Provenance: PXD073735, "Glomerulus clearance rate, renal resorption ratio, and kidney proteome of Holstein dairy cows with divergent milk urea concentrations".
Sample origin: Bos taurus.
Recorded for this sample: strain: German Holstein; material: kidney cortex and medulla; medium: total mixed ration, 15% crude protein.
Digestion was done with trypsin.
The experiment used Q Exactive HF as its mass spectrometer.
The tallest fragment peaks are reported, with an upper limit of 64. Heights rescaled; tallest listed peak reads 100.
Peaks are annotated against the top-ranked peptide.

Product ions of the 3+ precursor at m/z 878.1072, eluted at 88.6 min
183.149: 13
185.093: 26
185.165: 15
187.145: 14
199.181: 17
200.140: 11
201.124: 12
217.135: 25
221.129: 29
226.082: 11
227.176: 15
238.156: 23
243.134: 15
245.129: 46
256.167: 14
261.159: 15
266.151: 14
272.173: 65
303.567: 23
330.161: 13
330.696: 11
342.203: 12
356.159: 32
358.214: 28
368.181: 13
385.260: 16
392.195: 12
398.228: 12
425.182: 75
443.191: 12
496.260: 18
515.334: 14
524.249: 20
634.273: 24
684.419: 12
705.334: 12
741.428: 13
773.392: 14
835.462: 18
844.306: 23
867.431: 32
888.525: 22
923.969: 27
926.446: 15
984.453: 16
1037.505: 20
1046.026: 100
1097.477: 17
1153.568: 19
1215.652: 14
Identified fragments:
- y2 +PR, 272.17
- y3 +I, 385.26
- y5 +WL, 684.42
- y6 +G, 741.43
- y7 +F, 888.53
- y14 2+, 867.43
- y15 2+ +L, 923.97
- y17 2+ +PF, 1046.03
- b3 +[Gln->pyro-Glu]-QFP, 356.16
- b4 +S, 443.19
- y17-NH3 2+, 1037.51
- b4-H2O, 425.18
- b5-H2O, 524.25
- internal PS, 185.09
- internal LI-CO, 199.18
- internal FP-CO, 217.14
- internal LI, 227.18
- internal FP, 245.13
- internal FL, 261.16
- internal PFL, 358.21
Proposed peptide: [Gln->pyro-Glu]-QFPSVPFLFGFNNHEFGWLIPR - 90%
Formula: C131H174N30O29 | Error: -2.5 ppm | Matched intensity: 57% | Species: Bos taurus | Order taken from the database: Q1-P3, P6-F7, F9-E15, W18-L19, P21-R22